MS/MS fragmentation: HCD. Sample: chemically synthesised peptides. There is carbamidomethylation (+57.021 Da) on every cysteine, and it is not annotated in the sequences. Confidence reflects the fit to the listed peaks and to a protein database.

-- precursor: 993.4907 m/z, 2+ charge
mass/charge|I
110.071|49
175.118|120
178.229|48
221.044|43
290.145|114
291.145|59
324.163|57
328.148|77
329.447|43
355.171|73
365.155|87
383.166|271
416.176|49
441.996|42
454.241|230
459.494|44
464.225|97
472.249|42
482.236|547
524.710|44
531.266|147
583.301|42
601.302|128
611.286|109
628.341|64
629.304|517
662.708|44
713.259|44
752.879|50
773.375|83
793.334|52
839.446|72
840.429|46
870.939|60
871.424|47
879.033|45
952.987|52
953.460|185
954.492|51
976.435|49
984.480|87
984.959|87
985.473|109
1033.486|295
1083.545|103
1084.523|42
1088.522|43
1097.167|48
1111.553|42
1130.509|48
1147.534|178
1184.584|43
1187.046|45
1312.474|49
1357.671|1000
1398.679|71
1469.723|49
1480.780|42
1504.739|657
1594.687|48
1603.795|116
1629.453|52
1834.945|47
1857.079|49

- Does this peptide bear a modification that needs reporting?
  No, none to report.

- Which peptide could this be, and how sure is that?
  - GTSHVFPINPYGGQPCVR - confident, 99%

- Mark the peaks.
  110.071: Imm-H | 175.118: y1 | 355.171: a4 | 365.155: b4-H2O | 383.166: b4 | 454.241: a5 | 464.225: b5-H2O | 482.236: b5 | 531.266: y4 | 611.286: b6-H2O | 629.304: b6 | 752.879: y13^2+ | 773.375: y7 | 839.446: b8 | 870.939: y15^2+ | 984.480: precursor-H2O^2+ | 984.959: precursor-NH3^2+ | 1033.486: y9 | 1130.509: y10-NH3 | 1147.534: y10 | 1357.671: y12 | 1504.739: y13 | 1603.795: y14

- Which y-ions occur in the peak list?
  y1, y4, y7, y9, y10, y12, y13, y14 and y15.